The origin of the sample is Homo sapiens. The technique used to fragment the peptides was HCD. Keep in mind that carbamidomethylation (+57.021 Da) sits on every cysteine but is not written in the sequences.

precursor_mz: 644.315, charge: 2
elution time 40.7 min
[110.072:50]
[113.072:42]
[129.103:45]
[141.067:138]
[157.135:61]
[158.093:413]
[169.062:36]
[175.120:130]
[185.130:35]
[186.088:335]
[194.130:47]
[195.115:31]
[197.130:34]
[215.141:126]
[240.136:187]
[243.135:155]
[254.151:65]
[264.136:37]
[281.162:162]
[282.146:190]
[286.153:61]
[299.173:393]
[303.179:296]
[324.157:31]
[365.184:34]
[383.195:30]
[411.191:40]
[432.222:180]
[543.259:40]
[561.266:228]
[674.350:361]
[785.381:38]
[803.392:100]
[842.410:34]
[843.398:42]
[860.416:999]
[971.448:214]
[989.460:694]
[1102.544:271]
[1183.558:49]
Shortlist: {"NALEGELEEQR": "near certain, 99%"}
PTMs: none; Formula: C52H86N16O22; Calculated monoisotopic mass: 1286.6103 Da; Cleavages seen: 9 of 10; From protein: Huntingtin-interacting protein 1-related protein (HIP1R, O75146); Organism: Homo sapiens; Measured neutral mass: 1286.615 Da; Residues the ladder does not order: N1-A2
Ions assigned:
860.416  y7+
989.460  y8+
158.093  a2+
299.173  b3+
674.350  y5+
186.088  b2+
303.179  y2+
1102.544  y9+
561.266  y4+
971.448  y8-H2O+
282.146  b3-NH3+
432.222  y3+
281.162  b3-H2O+
243.135  internal LE
175.120  y1+
215.141  internal LE-CO
803.392  y6+
157.135  internal AL-CO
286.153  y2-NH3+
411.191  b4-NH3+
543.259  y4-H2O+
785.381  y6-H2O+
169.062  b2-NH3+
185.130  internal AL
842.410  y7-H2O+